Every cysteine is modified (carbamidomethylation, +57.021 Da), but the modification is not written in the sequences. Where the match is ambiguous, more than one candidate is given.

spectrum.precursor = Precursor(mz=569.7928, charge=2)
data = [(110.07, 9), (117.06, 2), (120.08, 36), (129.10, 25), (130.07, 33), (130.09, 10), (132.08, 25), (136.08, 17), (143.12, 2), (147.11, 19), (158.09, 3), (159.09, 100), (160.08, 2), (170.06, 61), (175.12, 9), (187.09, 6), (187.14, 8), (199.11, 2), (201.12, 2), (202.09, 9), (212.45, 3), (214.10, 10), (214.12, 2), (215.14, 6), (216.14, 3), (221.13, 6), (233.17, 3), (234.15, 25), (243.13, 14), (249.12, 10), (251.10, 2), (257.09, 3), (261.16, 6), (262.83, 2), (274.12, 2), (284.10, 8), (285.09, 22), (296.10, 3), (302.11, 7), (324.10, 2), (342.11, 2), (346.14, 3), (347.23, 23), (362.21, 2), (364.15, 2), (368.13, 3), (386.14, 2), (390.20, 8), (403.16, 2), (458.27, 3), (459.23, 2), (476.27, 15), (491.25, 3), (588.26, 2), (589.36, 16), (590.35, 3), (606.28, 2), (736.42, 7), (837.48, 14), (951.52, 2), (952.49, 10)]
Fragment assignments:
  159.09 W immonium
  120.08 F immonium
  234.15 y2
  129.10 y1-H2O
  347.23 y3
  285.09 b2-NH3
  147.11 y1
  589.36 y5
  476.27 y4
  243.13 internal IE
  837.48 y7
  130.09 y1-NH3
  952.49 y8
  249.12 internal TF
  390.20 internal FIE
  284.10 b2-H2O
  736.42 y6
  302.11 b2
  221.13 internal TF-CO
  261.16 internal FI
  215.14 internal IE-CO
  233.17 internal FI-CO
  458.27 y4-H2O
  216.14 y2-H2O
  491.25 internal TFIE
  346.14 internal N[Deamidated]TF-H2O
  364.15 internal N[Deamidated]TF
  403.16 b3
  386.14 b3-NH3
  362.21 internal TFI
  201.12 internal LS
  274.12 a2
Proposed peptides: {"WN[Deamidated]TFIELSK": "99%"}
Elemental formula: C54H79N11O16
Mass error: +0.4 ppm
Explained intensity: 65%
Source protein: Scleritin (I1VRM5)
Protein positions: 58-66
Precursor neutral mass: 1137.571 Da
Residues the ladder does not order: none

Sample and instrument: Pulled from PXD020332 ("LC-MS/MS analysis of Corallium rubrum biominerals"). Sample: Corallium rubrum. Recorded for this sample: material: axial skeleton; extract: soluble organic matrix (acetic acid soluble); setting: aquarium-cultured colonies, 18 °C seawater. Protein digestion was performed with trypsin. The measurements were made on Q Exactive HF.